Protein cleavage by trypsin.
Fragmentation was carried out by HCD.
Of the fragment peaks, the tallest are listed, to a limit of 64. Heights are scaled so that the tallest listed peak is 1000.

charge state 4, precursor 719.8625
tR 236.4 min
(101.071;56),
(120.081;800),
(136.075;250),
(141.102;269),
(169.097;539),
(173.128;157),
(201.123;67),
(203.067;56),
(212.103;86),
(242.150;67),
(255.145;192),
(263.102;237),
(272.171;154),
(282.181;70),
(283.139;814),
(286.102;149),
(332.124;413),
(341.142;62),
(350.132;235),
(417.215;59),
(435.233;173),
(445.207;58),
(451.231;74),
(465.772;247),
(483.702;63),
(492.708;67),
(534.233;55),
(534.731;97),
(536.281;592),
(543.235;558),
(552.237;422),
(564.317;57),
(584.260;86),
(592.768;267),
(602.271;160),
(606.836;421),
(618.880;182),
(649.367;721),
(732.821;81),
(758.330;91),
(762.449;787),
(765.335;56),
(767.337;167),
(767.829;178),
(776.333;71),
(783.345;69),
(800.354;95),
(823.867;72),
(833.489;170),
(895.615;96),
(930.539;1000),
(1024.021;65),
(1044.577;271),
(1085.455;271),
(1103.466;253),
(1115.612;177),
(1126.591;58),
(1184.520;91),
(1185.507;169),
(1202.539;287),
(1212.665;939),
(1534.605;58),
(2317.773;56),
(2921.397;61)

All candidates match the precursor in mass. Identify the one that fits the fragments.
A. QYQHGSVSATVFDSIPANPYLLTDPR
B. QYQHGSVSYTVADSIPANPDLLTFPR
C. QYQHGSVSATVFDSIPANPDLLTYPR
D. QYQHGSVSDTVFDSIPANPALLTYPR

Answer: D, QYQHGSVSDTVFDSIPANPALLTYPR.

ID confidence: very high, 99%
Peak assignments:
- y8, 930.539
- y11, 1212.665
- internal PAN, 283.139
- Imm-F, 120.081
- y6, 762.449
- y5, 649.367
- y4, 536.281
- b10-H2O++, 543.235
- internal PA, 169.097
- b10++, 552.237
- y11++, 606.836
- internal FDS-H2O, 332.124
- b11, 1202.539
- y9, 1044.577
- b10-H2O, 1085.455
- internal PA-CO, 141.102
- b11-H2O++, 592.768
- b10, 1103.466
- Imm-Y, 136.075
- y8++, 465.772
- internal FD, 263.102
- internal FDS, 350.132
- y2-NH3, 255.145
- b14-NH3++, 767.829
- y10, 1115.612
- y3, 435.233
- y7, 833.489
- b11-NH3, 1185.507
- b14-H2O++, 767.337
- internal TV-CO, 173.128
- y2, 272.171
- b7, 800.354
- b11-H2O, 1184.520
- internal NP, 212.103
- b13++, 732.821
- internal PANPA, 451.231
- b15-H2O++, 823.867
- b14++, 776.333
- internal IPA, 282.181
- b7-NH3, 783.345
- internal TV, 201.123
- b9-H2O++, 492.708
- a1, 101.071
- internal SD, 203.067